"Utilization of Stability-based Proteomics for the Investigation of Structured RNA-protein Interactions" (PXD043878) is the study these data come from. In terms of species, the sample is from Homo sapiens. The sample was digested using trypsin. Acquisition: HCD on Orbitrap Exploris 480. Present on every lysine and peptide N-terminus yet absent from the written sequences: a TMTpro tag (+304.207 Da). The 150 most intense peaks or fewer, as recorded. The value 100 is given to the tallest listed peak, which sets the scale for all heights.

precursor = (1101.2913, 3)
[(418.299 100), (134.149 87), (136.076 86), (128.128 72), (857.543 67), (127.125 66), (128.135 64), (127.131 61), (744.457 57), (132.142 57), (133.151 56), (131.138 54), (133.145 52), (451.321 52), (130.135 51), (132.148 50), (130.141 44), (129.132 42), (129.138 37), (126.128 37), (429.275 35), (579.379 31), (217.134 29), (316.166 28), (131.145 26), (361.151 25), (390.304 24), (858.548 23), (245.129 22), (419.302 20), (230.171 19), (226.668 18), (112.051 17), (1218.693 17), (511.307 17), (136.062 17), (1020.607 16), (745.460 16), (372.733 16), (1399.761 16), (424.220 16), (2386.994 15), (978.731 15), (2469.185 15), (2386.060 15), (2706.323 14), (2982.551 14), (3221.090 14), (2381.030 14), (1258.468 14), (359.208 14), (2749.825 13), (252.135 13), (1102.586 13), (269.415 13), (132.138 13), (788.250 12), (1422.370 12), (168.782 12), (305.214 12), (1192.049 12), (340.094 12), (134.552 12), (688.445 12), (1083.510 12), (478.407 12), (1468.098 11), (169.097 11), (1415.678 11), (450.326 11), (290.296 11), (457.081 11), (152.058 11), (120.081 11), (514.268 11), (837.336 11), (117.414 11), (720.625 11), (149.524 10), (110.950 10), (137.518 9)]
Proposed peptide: IPTAGIYGASYVPFAAPATATIATLQK (prob. 60%)
Observed mass: 3300.852 Da
Ions assigned: 120.081 [immonium F], 126.128 [tag reporter], 127.125 [tag reporter], 127.131 [tag reporter], 128.128 [tag reporter], 128.135 [tag reporter], 129.132 [tag reporter], 129.138 [tag reporter], 130.135 [tag reporter], 130.141 [tag reporter], 131.138 [tag reporter], 131.145 [tag reporter], 132.138 [tag reporter], 132.142 [tag reporter], 132.148 [tag reporter], 133.145 [tag reporter], 133.151 [tag reporter], 134.149 [tag reporter], 136.076 [immonium Y], 305.214 [tag ion], 316.166 [int PFA], 390.304 [a1], 418.299 [b1], 419.302 [b1 iso1], 451.321 [y1], 579.379 [y2], 744.457 [b5], 745.460 [b5 iso1], 857.543 [b6], 858.548 [b6 iso1], 1020.607 [b7]